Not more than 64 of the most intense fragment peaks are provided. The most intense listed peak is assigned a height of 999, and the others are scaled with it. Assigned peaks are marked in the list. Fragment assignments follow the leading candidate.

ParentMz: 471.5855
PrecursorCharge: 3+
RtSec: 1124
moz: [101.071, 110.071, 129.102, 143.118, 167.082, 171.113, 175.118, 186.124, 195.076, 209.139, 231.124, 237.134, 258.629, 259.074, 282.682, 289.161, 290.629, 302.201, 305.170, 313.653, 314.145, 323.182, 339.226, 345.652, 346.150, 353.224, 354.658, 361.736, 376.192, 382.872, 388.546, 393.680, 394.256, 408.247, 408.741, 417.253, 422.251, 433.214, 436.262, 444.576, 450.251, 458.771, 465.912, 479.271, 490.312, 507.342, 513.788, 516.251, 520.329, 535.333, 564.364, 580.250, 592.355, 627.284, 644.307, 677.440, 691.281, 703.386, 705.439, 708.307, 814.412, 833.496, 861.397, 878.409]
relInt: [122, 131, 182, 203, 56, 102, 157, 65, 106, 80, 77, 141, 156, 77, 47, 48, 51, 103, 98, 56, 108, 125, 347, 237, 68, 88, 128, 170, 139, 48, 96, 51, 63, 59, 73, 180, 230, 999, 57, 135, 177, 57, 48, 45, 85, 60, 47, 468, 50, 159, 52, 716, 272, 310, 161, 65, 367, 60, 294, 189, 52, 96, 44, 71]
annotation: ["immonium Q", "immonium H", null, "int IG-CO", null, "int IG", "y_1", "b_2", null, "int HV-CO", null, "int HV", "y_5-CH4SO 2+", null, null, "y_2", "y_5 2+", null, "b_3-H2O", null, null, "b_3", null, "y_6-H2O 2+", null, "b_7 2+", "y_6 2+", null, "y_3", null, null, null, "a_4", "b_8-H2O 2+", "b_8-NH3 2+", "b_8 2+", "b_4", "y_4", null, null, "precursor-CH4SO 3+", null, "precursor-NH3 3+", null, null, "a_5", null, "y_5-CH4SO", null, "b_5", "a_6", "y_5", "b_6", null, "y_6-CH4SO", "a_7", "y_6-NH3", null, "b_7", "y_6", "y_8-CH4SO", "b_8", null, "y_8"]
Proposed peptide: GKHVIGLQM[Oxidation]GSNR, probability 99%
Elemental formula: C58H101N21O18S | Mass error: -0.5 ppm | From protein: Transgelin (TAGLN, Q01995) | Location: 171-183 | Organism: Homo sapiens | Observed mass: 1411.735 Da

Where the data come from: Sampled organism(s): Homo sapiens. Fragmentation used: HCD.